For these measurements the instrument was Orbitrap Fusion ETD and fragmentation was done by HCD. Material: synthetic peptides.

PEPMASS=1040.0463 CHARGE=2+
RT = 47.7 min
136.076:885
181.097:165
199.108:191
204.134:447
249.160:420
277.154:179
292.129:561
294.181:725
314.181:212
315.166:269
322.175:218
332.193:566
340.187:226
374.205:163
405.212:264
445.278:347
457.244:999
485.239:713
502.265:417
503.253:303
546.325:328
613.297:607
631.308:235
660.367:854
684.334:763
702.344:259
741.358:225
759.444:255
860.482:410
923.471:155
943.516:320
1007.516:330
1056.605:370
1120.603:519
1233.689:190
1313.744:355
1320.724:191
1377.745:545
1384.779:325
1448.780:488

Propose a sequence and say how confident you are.
#1 EPLYQAGSILM[Oxidation]TVNTLQGK - 99%

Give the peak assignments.
457.244: internal NTLQ
136.076: imm. Y
660.367: y6
684.334: b6-H2O
485.239: b4-H2O
613.297: b5-H2O
332.193: y3
292.129: internal YQ
1377.745: y13
1120.603: y10
1448.780: y14
204.134: y2
249.160: internal LY-CO
502.265: internal PLYQ
860.482: y8
1056.605: y10-CH4SO
1313.744: y13-CH4SO
445.278: y4
1007.516: y9
546.325: y5
1384.779: y14-CH4SO
943.516: y9-CH4SO
503.253: b4
315.166: y3-NH3
405.212: internal LYQ
702.344: b6
759.444: y7
631.308: b5
340.187: b3
741.358: b7-H2O
322.175: b3-H2O
314.181: y3-H2O
1320.724: y12
199.108: a2
1233.689: y11
277.154: internal LY
374.205: internal PLY

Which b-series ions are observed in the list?
b3, b4, b5 and b6.